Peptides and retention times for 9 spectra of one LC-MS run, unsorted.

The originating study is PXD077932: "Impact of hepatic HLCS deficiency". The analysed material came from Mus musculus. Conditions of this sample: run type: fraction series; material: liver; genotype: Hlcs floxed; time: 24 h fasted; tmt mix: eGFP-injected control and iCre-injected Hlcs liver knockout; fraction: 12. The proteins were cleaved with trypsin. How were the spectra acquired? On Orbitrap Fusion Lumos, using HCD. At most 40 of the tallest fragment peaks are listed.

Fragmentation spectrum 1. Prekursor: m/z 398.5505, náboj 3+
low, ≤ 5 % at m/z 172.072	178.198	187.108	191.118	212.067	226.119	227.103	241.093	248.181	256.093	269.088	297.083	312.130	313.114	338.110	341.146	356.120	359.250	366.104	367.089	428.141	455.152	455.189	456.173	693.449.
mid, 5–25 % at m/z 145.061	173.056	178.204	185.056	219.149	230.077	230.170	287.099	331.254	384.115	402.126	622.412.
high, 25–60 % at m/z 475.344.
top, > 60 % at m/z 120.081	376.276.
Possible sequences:
- DGGGDVAFVK(tmt)	confident, 99%
Interpreted peaks: [(376.276, "y1"), (120.081, "immonium F"), (475.344, "y2"), (230.170, "tag ion"), (287.099, "b4"), (230.077, "b3"), (402.126, "b5"), (622.412, "y3"), (173.056, "b2"), (384.115, "b5-H2O"), (145.061, "a2"), (269.088, "b4-H2O"), (172.072, "int(GGG)"), (693.449, "y4"), (359.250, "y1-NH3"), (212.067, "b3-H2O")]
Elution time: 46.3 minutes

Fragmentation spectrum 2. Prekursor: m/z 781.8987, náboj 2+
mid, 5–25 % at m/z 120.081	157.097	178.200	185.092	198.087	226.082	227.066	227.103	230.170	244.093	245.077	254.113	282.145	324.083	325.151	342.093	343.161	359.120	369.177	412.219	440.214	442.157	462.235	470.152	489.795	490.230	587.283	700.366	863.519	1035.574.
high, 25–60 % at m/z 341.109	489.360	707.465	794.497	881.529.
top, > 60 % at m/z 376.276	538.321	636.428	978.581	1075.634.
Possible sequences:
- QDDEPPSSAFIK(tmt)	confident, 99%
Interpreted peaks: [(978.581, "y7"), (538.321, "y8^2"), (376.276, "y1"), (1075.634, "y8"), (636.428, "y3"), (489.360, "y2"), (881.529, "y6"), (794.497, "y5"), (707.465, "y4"), (341.109, "b3-H2O"), (230.170, "tag ion"), (342.093, "b3-NH3"), (489.795, "y7^2"), (227.066, "b2-NH3"), (470.152, "b4-H2O"), (587.283, "int(PPSSAF)"), (120.081, "immonium F"), (359.120, "b3"), (282.145, "int(PPS)"), (226.082, "b2-H2O"), (490.230, "int(PSSAF)"), (227.103, "int(EP)"), (245.077, "int(DE)"), (369.177, "int(PPSS)"), (343.161, "int(PSSA)"), (440.214, "int(PPSSA)"), (185.092, "int(PS)"), (157.097, "int(PS-CO)"), (863.519, "y6-H2O"), (244.093, "b2")]
Elution time: 49.9 minutes

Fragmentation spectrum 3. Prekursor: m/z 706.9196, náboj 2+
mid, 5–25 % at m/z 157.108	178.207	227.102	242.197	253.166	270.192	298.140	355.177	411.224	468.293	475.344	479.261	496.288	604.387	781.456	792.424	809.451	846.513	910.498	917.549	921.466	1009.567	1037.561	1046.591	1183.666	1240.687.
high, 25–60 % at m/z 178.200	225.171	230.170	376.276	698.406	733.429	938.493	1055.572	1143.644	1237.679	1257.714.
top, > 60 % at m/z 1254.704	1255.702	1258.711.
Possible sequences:
- RLPEAIEEVK(tmt)	confident, 99%
Interpreted peaks: [(698.406, "p-NH3^2"), (1143.644, "y8"), (230.170, "tag ion"), (376.276, "y1"), (938.493, "b8"), (733.429, "y4"), (917.549, "y6"), (475.344, "y2"), (604.387, "y3"), (298.140, "int(PEA)"), (496.288, "b4"), (809.451, "b7"), (846.513, "y5"), (242.197, "a2"), (253.166, "b2-NH3"), (910.498, "a8"), (1009.567, "a9"), (270.192, "b2"), (921.466, "b8-NH3"), (227.102, "int(PE)"), (1037.561, "b9"), (479.261, "b4-NH3"), (781.456, "a7"), (1046.591, "y7"), (411.224, "int(LPEA)"), (792.424, "b7-NH3"), (468.293, "a4")]
Elution time: 45.6 minutes

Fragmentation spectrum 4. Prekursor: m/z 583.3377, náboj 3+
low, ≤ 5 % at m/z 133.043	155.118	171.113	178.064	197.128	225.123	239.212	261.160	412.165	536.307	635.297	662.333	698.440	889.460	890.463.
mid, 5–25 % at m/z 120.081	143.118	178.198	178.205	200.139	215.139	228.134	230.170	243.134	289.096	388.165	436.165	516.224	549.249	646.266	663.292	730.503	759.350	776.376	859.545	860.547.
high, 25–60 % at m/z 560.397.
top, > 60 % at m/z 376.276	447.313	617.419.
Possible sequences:
- NIC(cam)QFLIEIGLAK(tmt)	confident, 99%
Interpreted peaks: [(447.313, "y2"), (617.419, "y4"), (376.276, "y1"), (560.397, "y3"), (289.096, "int(C(cam)Q)"), (663.292, "b5"), (230.170, "tag ion"), (200.139, "a2"), (436.165, "int(C(cam)QF)"), (730.503, "y5"), (776.376, "b6"), (143.118, "int(IG-CO)"), (516.224, "b4"), (215.139, "int(IE-CO)"), (549.249, "int(IC(cam)QF)"), (759.350, "b6-NH3"), (646.266, "b5-NH3"), (120.081, "immonium F"), (228.134, "b2"), (243.134, "int(IE)"), (388.165, "b3"), (859.545, "y6"), (133.043, "immonium C(cam)"), (635.297, "a5"), (225.123, "int(IE-H2O)"), (171.113, "int(IG)"), (890.463, "b7 13C"), (889.460, "b7"), (261.160, "int(FL)")]
Elution time: 80.5 minutes

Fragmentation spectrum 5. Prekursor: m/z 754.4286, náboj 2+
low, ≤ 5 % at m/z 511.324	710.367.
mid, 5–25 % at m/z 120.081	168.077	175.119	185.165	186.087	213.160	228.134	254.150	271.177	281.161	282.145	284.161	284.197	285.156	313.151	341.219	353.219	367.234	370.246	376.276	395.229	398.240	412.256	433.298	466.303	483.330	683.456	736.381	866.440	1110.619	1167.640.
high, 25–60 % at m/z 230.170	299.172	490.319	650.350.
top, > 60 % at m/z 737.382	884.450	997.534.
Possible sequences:
- LVQGILFSC(cam)GGK(tmt)	confident, 99%
Interpreted peaks: [(737.382, "y5"), (884.450, "y6"), (997.534, "y7"), (650.350, "y4"), (490.319, "y3"), (299.172, "int(QGI)"), (230.170, "tag ion"), (398.240, "b4"), (1167.640, "y9"), (185.165, "a2"), (186.087, "int(QG)"), (376.276, "y1"), (433.298, "y2"), (284.197, "int(GIL)"), (213.160, "b2"), (412.256, "int(QGIL)"), (483.330, "a5"), (1110.619, "y8"), (285.156, "int(VQG)"), (866.440, "y6-H2O"), (228.134, "int(VQ)"), (341.219, "b3"), (370.246, "a4"), (120.081, "immonium F"), (511.324, "b5")]
Elution time: 59.4 minutes

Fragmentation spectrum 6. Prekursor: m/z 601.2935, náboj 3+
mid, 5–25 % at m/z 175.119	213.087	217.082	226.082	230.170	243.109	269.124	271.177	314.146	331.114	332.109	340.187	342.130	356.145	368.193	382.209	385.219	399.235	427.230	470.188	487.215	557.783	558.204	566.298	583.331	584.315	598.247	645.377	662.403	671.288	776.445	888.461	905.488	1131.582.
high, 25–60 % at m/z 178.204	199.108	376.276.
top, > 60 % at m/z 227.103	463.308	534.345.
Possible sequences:
- TDDPELPEENQASK(tmt)	confident, 99%
Interpreted peaks: [(463.308, "y2"), (534.345, "y3"), (227.103, "int(PE)"), (376.276, "y1"), (199.108, "int(PE-CO)"), (671.288, "b6"), (340.187, "int(PEL)"), (230.170, "tag ion"), (332.109, "b3"), (356.145, "int(PEE)"), (342.130, "int(DPE)"), (314.146, "int(NQA)"), (558.204, "b5"), (662.403, "y4"), (470.188, "int(PEEN)"), (217.082, "b2"), (645.377, "y4-NH3"), (776.445, "y5"), (905.488, "y6"), (598.247, "int(PEENQ)"), (243.109, "int(NQ)"), (1131.582, "y8"), (566.298, "y8^2"), (888.461, "y6-NH3"), (557.783, "y8-NH3^2"), (213.087, "int(DP)")]
Elution time: 36.5 minutes

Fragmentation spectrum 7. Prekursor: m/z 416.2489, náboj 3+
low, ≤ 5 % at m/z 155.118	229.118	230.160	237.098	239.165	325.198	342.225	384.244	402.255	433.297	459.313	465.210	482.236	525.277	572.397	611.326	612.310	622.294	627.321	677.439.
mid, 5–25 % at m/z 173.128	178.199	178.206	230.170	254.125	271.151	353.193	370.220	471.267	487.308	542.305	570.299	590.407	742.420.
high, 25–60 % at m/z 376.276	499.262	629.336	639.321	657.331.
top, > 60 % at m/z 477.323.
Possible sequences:
- NRVEASITK(tmt)	confident, 99%
Interpreted peaks: [(477.323, "y2"), (376.276, "y1"), (499.262, "b4"), (629.336, "a6"), (639.321, "b6-H2O"), (657.331, "b6"), (570.299, "b5"), (254.125, "b2-NH3"), (230.170, "tag ion"), (271.151, "b2"), (471.267, "a4"), (542.305, "a5"), (590.407, "y3"), (370.220, "b3"), (353.193, "b3-NH3"), (482.236, "b4-NH3"), (459.313, "y2-H2O"), (342.225, "a3"), (239.165, "y2^2"), (572.397, "y3-H2O"), (677.439, "y4"), (230.160, "y2-H2O^2"), (229.118, "int(VE)")]
Elution time: 26.4 minutes

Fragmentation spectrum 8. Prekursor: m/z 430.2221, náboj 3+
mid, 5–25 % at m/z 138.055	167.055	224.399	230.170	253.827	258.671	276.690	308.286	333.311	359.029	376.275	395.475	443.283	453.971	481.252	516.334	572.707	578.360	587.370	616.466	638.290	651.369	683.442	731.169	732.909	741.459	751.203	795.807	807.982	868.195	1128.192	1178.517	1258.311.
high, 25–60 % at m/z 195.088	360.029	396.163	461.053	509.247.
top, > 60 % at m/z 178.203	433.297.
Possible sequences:
- HGSNLEAM(ox)GK(tmt)	confident, 99%
Interpreted peaks: [(433.297, "y2"), (396.163, "b4"), (509.247, "b5"), (195.088, "b2"), (516.334, "y3-CH4SO"), (376.275, "y1"), (587.370, "y4-CH4SO"), (638.290, "b6"), (230.170, "tag ion"), (481.252, "a5"), (651.369, "y4")]
Elution time: 15.4 minutes

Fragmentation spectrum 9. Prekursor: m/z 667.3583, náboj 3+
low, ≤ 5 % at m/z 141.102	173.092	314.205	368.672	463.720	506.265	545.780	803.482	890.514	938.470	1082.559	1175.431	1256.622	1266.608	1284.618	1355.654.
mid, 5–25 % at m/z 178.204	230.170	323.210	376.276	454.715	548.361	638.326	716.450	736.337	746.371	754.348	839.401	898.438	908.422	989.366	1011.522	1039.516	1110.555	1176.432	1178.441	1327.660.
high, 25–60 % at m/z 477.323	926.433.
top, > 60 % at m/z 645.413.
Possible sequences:
- ATPRPDSNSLASSAPATK(tmt)	confident, 99%
Interpreted peaks: [(645.413, "y4"), (926.433, "b9"), (477.323, "y2"), (548.361, "y3"), (1327.660, "a14"), (908.422, "b9-H2O"), (376.276, "y1"), (323.210, "y4^2"), (1039.516, "b10"), (1011.522, "a10"), (230.170, "tag ion"), (716.450, "y5"), (898.438, "a9"), (839.401, "b8"), (454.715, "b9-H2O^2"), (638.326, "b6"), (1110.555, "b11"), (173.092, "b2"), (463.720, "b9^2"), (890.514, "y7"), (1355.654, "b14"), (803.482, "y6"), (314.205, "y4-H2O^2"), (1266.608, "b13-H2O"), (1284.618, "b13"), (1082.559, "a11"), (1256.622, "a13")]
Elution time: 31.0 minutes